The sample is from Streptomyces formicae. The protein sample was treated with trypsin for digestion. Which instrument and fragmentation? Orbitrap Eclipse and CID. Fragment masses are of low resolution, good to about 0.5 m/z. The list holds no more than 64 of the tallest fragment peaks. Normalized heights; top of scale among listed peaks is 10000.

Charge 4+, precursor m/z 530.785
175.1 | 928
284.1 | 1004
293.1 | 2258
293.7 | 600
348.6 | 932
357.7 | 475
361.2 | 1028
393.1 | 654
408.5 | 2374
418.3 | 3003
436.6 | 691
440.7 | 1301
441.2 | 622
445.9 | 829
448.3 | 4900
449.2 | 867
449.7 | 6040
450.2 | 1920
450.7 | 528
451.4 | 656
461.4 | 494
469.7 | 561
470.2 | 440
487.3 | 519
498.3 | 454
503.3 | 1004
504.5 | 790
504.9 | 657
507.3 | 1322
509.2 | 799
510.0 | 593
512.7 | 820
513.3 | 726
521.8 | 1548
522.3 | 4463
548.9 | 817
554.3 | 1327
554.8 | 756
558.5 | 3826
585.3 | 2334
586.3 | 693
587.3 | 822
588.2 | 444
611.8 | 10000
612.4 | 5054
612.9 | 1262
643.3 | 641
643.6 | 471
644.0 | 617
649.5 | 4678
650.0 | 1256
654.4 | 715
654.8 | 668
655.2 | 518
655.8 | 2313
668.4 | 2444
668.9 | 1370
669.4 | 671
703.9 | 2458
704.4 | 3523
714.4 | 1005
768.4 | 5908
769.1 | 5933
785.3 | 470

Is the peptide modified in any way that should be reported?
Yes. To report: a TMTpro tag on the N-terminus.

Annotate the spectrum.
175.1 [y1], 361.2 [y3], 448.3 [y4], 585.3 [y5], 293.1 [y5++], 714.4 [y6], 785.3 [y7], 449.7 [y8++], 507.3 [y9++], 611.8 [b8++], 408.5 [b8+++], 668.4 [b9++], 703.9 [b10++], 768.4 [b11++], 558.5 [b12+++], 649.5 [b15+++], 654.4 [b3-NH3], 554.3 [y15+++ or b7++], 449.2 [y4 13C], 586.3 [y5 13C]

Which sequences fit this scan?
(tmtpro)-RLPLHADDLAEHSADR
Assignment confidence: secure

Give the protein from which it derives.
AAA ATPase forming ring-shaped complexes (arc, A0A291Q4L0), residues 434 to 449.

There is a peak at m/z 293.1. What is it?
The peak at m/z 293.1 is y5++: the last 5 residues (HSADR), charge 2+.

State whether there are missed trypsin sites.
Missed cleavage count: 1; located after R1.

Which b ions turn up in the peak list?
b8, b9, b10, b11, b12 and b15.